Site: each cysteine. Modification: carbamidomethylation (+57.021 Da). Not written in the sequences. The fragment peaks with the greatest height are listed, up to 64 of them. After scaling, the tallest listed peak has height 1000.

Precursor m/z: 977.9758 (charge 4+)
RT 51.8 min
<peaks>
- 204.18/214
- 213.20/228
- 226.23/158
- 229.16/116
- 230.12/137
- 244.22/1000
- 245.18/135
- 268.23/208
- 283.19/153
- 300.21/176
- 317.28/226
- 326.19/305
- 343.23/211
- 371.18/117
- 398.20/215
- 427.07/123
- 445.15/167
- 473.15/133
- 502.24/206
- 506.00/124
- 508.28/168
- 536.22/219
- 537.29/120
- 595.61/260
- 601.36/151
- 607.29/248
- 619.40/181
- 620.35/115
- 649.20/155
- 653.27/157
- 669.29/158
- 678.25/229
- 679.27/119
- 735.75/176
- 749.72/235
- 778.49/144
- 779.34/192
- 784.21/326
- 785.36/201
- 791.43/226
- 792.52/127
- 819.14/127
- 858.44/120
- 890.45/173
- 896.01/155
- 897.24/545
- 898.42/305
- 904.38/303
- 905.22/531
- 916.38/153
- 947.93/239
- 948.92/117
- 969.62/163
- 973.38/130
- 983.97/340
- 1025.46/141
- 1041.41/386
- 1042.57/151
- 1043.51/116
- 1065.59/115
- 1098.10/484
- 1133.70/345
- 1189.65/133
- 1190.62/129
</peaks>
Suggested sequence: GAQTASHMIKPDLFFALDASPANDMSGDKNEFGQLGK
Reliability: firm, 98%
Alternatives: none close
Modifications: none
Bonds covered: 15 of 36
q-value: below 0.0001
Protein match: Putative aminopeptidase YtoP (ytoP, O34924)
Protein's organism: Bacillus subtilis
Observed mass: 3907.874 Da
Ions assigned: 897.24 b9 | 1041.41 y20^2 | 784.21 b8 | 898.42 b9 M+1 | 904.38 y17^2 | 947.93 y18^2 | 317.28 y3 | 204.18 y2 | 502.24 y5 | 785.36 b8 M+1 | 619.40 b12^2 | 300.21 y3-17 | 445.15 y4 | 653.27 b7 | 649.20 y6 | 778.49 y7 | 1025.46 b10 | 858.44 b16^2 | 229.16 a3

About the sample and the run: Material from Bacillus subtilis subsp. subtilis NCIB 3610 = ATCC 6051 = DSM 10 was analysed. The peptides result from digestion with trypsin. MS2 fragmentation method: HCD. Expect fragment mass errors of up to 0.5 m/z.